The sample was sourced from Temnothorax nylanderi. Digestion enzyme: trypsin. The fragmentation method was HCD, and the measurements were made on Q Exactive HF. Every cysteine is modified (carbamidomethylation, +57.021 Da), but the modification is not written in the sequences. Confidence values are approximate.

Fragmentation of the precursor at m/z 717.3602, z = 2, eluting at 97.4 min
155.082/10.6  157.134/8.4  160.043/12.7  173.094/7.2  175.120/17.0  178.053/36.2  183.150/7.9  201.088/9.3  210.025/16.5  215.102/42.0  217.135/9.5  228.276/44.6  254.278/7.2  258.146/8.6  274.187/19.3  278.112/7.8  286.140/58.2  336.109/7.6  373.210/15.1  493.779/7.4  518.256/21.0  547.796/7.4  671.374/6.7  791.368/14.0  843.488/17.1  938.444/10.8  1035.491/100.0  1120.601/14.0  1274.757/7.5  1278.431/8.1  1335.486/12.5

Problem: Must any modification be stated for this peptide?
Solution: No, nothing to report.

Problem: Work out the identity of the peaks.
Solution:
y8 1035.49
b3 286.14
b2 215.10
y4 518.26
y2 274.19
y1 175.12
y6 791.37
y7 938.44
a3 258.15

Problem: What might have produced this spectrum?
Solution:
1) VDAIPFLCEDVR (near certain)

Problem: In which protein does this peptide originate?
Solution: alpha-glucosidase (LOC112461689, A0A6J1QQH3, Temnothorax curvispinosus), residues 224 to 235 (other genes whose proteins hold it: 1).

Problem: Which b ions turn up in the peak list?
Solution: b2 and b3.

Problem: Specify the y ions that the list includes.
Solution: y1, y2, y4, y6, y7 and y8.